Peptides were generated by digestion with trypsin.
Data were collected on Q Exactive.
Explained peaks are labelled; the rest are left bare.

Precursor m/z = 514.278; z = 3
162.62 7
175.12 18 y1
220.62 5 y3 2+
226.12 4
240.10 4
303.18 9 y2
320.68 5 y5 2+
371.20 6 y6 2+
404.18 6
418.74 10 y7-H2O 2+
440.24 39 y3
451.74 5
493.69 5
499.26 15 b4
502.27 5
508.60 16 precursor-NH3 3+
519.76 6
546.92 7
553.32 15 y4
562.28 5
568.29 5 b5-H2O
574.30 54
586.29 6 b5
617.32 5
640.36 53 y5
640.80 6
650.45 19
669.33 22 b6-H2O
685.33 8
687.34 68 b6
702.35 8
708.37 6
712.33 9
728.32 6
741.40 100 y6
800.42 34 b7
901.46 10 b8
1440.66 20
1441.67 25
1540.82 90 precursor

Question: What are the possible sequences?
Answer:
- NRVESTLTSLHQR - 0.99

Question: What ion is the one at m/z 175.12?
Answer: What appears at m/z 175.12 is y1, namely the last residue (R), charge 1+.

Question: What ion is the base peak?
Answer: The peak at m/z 741.40 comes from y6, that is, the last 6 residues (TSLHQR), charge 1+.

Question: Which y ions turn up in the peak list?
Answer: y1, y2, y3, y4, y5 and y6.

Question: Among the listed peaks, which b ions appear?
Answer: b4, b5, b6, b7 and b8.